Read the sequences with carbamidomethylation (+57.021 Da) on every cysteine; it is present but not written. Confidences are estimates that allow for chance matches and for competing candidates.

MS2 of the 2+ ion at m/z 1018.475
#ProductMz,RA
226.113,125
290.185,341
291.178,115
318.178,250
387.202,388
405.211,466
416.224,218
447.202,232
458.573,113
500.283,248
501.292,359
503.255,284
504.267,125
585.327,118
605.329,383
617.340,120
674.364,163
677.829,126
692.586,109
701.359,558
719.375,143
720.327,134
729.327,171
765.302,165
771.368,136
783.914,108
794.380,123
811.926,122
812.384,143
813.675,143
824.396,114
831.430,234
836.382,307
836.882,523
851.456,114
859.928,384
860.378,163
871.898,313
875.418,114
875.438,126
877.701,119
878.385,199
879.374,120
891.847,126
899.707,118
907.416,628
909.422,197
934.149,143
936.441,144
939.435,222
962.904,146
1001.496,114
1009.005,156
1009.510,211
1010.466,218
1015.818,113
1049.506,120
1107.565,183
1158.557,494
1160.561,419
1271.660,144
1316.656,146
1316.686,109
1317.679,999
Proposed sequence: ASCPWYLPWHHHVAAGF
Confidence: 80%
Could also be: -
Annotation: [(765.302, "b6"), (836.382, "b13 2+"), (836.882, "b13 2+ isotope"), (860.378, "b7-H2O"), (871.898, "b14 2+"), (875.418, "y8"), (878.385, "b7"), (907.416, "b15 2+"), (939.435, "y15 2+"), (1158.557, "y10"), (1271.660, "y11")]

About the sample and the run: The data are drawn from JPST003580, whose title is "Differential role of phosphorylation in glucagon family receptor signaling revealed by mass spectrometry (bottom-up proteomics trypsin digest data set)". Sampled organism(s): Homo sapiens. Enzymatic digestion was performed using trypsin.